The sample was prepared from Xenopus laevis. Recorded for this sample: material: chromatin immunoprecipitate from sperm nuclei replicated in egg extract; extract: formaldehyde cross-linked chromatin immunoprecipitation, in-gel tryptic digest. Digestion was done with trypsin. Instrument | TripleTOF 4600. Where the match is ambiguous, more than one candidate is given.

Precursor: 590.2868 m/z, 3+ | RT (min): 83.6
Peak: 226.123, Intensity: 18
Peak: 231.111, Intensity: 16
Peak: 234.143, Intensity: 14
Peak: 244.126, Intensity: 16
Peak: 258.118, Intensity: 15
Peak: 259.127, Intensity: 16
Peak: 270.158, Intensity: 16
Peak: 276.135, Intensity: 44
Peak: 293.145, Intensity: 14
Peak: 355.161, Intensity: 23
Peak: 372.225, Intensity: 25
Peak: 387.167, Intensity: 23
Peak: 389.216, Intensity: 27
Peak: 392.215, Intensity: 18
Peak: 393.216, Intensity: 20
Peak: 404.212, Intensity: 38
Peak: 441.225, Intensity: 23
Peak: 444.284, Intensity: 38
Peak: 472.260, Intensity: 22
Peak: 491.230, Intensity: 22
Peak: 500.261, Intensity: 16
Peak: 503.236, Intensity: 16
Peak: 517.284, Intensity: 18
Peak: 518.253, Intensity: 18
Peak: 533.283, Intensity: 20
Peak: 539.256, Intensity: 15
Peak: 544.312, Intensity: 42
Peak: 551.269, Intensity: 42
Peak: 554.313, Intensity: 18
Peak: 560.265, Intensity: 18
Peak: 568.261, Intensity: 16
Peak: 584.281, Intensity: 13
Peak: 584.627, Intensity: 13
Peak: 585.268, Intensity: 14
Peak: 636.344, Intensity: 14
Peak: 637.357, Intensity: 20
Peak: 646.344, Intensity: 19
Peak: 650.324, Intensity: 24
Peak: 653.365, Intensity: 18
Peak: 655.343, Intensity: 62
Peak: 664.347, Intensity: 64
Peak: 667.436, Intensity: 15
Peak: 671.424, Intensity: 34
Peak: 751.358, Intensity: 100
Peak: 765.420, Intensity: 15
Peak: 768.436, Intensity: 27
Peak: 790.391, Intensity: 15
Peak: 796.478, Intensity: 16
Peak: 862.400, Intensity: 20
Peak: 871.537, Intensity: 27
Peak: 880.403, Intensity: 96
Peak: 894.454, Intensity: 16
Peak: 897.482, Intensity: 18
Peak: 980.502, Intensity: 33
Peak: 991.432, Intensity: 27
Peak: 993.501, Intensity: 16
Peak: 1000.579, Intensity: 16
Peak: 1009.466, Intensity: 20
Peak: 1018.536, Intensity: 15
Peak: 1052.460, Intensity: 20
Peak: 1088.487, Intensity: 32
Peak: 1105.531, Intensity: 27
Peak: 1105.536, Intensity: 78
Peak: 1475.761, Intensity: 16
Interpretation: FQQFLPQETEESASK (99%)
Formula: C78H117N19O28
Protein: Large ribosomal subunit protein uL1m (mrpl1.S, Q6DE41)
Residues: 315-329
Protein's organism: Xenopus laevis
Peak annotations:
Peak: 226.123, Intensity: 18 (unassigned)
Peak: 231.111, Intensity: 16 (unassigned)
Peak: 234.143, Intensity: 14 (y2)
Peak: 244.126, Intensity: 16 (unassigned)
Peak: 258.118, Intensity: 15 (unassigned)
Peak: 259.127, Intensity: 16 (unassigned)
Peak: 270.158, Intensity: 16 (unassigned)
Peak: 276.135, Intensity: 44 (b2)
Peak: 293.145, Intensity: 14 (unassigned)
Peak: 355.161, Intensity: 23 (int PQE)
Peak: 372.225, Intensity: 25 (unassigned)
Peak: 387.167, Intensity: 23 (b3-NH3)
Peak: 389.216, Intensity: 27 (unassigned)
Peak: 392.215, Intensity: 18 (y4)
Peak: 393.216, Intensity: 20 (unassigned)
Peak: 404.212, Intensity: 38 (unassigned)
Peak: 441.225, Intensity: 23 (unassigned)
Peak: 444.284, Intensity: 38 (unassigned)
Peak: 472.260, Intensity: 22 (unassigned)
Peak: 491.230, Intensity: 22 (unassigned)
Peak: 500.261, Intensity: 16 (unassigned)
Peak: 503.236, Intensity: 16 (y5-H2O)
Peak: 517.284, Intensity: 18 (unassigned)
Peak: 518.253, Intensity: 18 (unassigned)
Peak: 533.283, Intensity: 20 (unassigned)
Peak: 539.256, Intensity: 15 (unassigned)
Peak: 544.312, Intensity: 42 (unassigned)
Peak: 551.269, Intensity: 42 (b4)
Peak: 554.313, Intensity: 18 (unassigned)
Peak: 560.265, Intensity: 18 (unassigned)
Peak: 568.261, Intensity: 16 (unassigned)
Peak: 584.281, Intensity: 13 (precursor-H2O+++)
Peak: 584.627, Intensity: 13 (unassigned)
Peak: 585.268, Intensity: 14 (unassigned)
Peak: 636.344, Intensity: 14 (unassigned)
Peak: 637.357, Intensity: 20 (unassigned)
Peak: 646.344, Intensity: 19 (b5-H2O)
Peak: 650.324, Intensity: 24 (unassigned)
Peak: 653.365, Intensity: 18 (unassigned)
Peak: 655.343, Intensity: 62 (unassigned)
Peak: 664.347, Intensity: 64 (b5)
Peak: 667.436, Intensity: 15 (unassigned)
Peak: 671.424, Intensity: 34 (unassigned)
Peak: 751.358, Intensity: 100 (y7)
Peak: 765.420, Intensity: 15 (unassigned)
Peak: 768.436, Intensity: 27 (unassigned)
Peak: 790.391, Intensity: 15 (unassigned)
Peak: 796.478, Intensity: 16 (unassigned)
Peak: 862.400, Intensity: 20 (unassigned)
Peak: 871.537, Intensity: 27 (unassigned)
Peak: 880.403, Intensity: 96 (y8)
Peak: 894.454, Intensity: 16 (unassigned)
Peak: 897.482, Intensity: 18 (unassigned)
Peak: 980.502, Intensity: 33 (unassigned)
Peak: 991.432, Intensity: 27 (y9-NH3)
Peak: 993.501, Intensity: 16 (unassigned)
Peak: 1000.579, Intensity: 16 (unassigned)
Peak: 1009.466, Intensity: 20 (unassigned)
Peak: 1018.536, Intensity: 15 (unassigned)
Peak: 1052.460, Intensity: 20 (unassigned)
Peak: 1088.487, Intensity: 32 (y10-NH3)
Peak: 1105.531, Intensity: 27 (unassigned)
Peak: 1105.536, Intensity: 78 (unassigned)
Peak: 1475.761, Intensity: 16 (unassigned)